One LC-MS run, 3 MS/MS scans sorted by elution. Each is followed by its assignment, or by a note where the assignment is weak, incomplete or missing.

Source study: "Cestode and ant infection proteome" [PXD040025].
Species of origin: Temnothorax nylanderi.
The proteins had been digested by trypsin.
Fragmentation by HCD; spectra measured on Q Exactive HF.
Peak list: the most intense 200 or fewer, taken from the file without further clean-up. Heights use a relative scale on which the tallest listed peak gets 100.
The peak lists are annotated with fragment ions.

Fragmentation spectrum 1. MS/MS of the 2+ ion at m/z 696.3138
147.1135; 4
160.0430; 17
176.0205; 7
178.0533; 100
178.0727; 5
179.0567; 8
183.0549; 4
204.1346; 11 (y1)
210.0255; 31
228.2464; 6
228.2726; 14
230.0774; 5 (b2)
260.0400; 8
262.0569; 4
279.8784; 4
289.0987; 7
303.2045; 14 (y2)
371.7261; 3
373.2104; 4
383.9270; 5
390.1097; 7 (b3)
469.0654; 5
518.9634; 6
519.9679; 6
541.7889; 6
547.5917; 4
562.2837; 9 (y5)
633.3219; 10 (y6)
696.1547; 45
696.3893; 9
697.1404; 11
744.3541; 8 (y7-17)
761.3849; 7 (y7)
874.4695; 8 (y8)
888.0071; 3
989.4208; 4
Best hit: DNC[Carbamidomethyl]QLQAGSDVK[Carbamidomethyl]
P(correct): 60%
Other candidates: DNC[Carbamidomethyl]QLQAGSD[Carbamidomethyl]VK, probability 5%

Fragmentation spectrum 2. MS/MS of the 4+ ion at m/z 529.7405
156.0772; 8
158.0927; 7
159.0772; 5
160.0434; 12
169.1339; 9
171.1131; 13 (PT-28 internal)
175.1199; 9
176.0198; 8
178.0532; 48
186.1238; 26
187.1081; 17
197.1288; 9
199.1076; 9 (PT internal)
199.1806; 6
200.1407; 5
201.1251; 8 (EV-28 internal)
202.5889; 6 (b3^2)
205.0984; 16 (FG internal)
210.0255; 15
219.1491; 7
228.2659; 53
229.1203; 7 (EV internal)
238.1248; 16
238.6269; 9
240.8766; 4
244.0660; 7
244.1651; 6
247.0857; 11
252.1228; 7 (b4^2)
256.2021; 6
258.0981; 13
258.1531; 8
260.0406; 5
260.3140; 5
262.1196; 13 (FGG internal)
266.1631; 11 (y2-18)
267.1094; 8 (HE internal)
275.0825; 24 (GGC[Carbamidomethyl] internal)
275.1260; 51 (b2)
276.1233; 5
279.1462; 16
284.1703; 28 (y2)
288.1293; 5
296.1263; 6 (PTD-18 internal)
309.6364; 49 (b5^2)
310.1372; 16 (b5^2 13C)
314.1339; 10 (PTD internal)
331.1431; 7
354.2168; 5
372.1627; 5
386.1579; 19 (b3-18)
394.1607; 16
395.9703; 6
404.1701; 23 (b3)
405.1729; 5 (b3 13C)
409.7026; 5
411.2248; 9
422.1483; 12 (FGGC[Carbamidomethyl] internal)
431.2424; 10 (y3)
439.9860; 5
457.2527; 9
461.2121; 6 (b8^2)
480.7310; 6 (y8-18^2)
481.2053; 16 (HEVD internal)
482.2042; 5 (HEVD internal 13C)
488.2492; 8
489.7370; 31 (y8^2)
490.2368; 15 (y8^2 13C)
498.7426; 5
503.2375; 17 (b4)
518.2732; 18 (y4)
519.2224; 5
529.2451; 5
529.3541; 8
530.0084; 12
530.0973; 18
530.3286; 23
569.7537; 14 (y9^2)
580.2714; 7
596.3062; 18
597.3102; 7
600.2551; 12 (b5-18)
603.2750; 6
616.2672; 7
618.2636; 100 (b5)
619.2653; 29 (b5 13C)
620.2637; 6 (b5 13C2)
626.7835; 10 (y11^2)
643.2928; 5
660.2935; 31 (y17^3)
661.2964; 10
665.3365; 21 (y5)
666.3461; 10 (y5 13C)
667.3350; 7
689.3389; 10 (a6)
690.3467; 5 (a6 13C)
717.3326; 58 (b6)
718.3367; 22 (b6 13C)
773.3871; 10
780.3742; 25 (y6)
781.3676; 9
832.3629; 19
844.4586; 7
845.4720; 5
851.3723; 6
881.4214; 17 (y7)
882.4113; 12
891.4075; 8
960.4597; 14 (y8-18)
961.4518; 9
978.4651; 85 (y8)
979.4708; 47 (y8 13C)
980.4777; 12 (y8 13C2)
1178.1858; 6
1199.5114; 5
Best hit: HHEVDVFGGC[Carbamidomethyl]PTDFSFHK
P(correct): 99%
Bonds covered: 16 of 17; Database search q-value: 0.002

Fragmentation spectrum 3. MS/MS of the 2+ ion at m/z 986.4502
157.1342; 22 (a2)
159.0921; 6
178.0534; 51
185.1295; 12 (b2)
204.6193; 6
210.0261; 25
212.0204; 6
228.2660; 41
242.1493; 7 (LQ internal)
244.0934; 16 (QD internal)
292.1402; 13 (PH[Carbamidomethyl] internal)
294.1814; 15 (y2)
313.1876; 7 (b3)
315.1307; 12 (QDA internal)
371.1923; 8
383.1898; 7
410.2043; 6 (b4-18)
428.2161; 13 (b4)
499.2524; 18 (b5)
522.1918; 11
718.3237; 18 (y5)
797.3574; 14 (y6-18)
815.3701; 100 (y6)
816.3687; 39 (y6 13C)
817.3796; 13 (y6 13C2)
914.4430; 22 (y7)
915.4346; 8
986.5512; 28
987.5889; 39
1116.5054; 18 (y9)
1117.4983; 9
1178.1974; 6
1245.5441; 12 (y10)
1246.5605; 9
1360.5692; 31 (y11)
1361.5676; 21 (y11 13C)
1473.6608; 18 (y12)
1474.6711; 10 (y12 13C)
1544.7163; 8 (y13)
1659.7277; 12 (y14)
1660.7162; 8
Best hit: ALQDALDESDVPH[Carbamidomethyl]DDFK
P(correct): 55%
Other candidates: ALQDALDESDVPHD[Carbamidomethyl]DFK, probability 10%; ALQDALDESDVPHDD[Carbamidomethyl]FK, probability 10%